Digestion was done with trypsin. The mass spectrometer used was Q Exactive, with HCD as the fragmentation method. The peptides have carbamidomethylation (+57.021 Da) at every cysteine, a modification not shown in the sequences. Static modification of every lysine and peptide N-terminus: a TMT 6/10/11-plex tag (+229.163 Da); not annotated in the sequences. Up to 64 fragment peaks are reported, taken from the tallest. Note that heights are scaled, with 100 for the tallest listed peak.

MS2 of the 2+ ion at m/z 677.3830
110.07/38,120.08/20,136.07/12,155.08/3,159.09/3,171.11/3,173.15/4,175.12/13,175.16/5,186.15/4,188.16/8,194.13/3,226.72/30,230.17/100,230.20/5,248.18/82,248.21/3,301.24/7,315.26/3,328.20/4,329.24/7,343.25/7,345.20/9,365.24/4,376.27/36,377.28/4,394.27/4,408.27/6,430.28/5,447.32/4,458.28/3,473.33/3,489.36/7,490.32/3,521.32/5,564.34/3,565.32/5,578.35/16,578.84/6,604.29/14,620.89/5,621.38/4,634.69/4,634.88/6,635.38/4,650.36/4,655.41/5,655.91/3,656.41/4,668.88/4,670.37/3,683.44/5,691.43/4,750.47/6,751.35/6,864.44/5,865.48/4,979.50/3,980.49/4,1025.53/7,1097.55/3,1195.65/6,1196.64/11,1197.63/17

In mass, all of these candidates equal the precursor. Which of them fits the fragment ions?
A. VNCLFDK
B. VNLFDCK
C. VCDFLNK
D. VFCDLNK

C

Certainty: confident, 99%
What each peak is: 120.08 imm(F) | 230.17 tag ion | 301.24 a1 | 329.24 b1 | 376.27 y1 | 377.28 y1 M+1 | 490.32 y2 | 604.29 b3 | 668.88 precursor-NH3++ | 750.47 y4 | 751.35 b4 | 864.44 b5 | 865.48 y5 | 1025.53 y6